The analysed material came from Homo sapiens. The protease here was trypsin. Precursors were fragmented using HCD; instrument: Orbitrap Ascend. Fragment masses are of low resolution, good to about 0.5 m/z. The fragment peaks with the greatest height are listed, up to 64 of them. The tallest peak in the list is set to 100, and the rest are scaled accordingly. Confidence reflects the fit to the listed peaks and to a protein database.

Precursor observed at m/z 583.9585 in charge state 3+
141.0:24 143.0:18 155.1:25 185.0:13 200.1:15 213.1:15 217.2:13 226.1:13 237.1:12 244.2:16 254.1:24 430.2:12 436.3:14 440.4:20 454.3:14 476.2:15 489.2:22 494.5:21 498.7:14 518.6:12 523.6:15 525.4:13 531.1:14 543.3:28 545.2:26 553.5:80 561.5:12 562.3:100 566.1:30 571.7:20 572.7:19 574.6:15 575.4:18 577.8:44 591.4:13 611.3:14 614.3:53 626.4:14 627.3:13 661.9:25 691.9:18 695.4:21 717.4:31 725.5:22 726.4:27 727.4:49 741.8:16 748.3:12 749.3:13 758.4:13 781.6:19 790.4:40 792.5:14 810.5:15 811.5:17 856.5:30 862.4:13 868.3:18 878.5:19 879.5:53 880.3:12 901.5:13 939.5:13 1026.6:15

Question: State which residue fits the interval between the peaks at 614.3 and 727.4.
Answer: A gap of 113.1 fits leucine or isoleucine (L/I), residue mass 113.1.

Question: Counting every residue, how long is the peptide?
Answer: Its length is 15 residues.

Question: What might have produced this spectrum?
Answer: QGLETDNK(+8.01)ELAC(+57.02)EVK(+8.01)
Match probability: 99%

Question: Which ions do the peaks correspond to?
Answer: 553.5 -> y9++ | 614.3 -> y5 | 727.4 -> y6 | 717.4 -> y12-H2O++ | 856.5 -> y7 | 543.3 -> y4 | 726.4 -> y12++ | 661.9 -> y11++ | 155.1 -> y1 | 254.1 -> y2 | 811.5 -> y14++ | 611.3 -> y10++ | 758.4 -> b7 | 749.3 -> b13++ | 237.1 -> y2-NH3

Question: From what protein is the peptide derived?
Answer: Myosin-10 (MYH10, P35580), residues 1227 to 1241.

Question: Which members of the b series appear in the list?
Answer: b7 and b13.